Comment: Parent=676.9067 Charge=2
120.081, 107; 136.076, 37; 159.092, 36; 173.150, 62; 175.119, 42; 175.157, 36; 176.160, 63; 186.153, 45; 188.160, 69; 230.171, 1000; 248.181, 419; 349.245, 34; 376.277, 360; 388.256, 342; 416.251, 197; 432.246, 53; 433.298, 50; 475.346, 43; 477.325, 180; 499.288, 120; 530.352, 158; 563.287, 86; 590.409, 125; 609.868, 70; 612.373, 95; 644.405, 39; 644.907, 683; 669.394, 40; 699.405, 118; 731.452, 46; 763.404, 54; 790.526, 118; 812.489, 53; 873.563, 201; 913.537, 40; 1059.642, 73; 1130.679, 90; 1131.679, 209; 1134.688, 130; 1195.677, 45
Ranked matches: {"(+229.16)-WM(+15.99)LSLTK(+229.16)": "almost certain, 99%"}
Modified residues: a TMT 6/10/11-plex tag on the N-terminus, oxidation on M2 and a TMT 6/10/11-plex tag on K7; Chemical formula: C57[13C]8H107N11[15N]2O15S; Mass error: +3.6 ppm; Bonds covered: 5 of 6; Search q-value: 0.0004; Species: Mus musculus
Marked peaks: cleaved tag (230.171), prec-CH4SO²⁺ (644.907), y1 (376.277), a1 (388.256), y6-CH4SO (873.563), b1 (416.251), y2 (477.325), y3 (590.409), b2-CH4SO (499.288), y5 (790.526), b4-CH4SO (699.405), b3-CH4SO (612.373), b2 (563.287), b4 (763.404), b5-CH4SO (812.489), b6-CH4SO (913.537), imm. W (159.092)

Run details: Biological source: Mus musculus. Sample conditions: material: spinal cord, Triton X-100 insoluble fraction; extract: 0.5% Triton X-100 insoluble fraction. Proteins were digested with trypsin. The measurements were made on Orbitrap Fusion Lumos.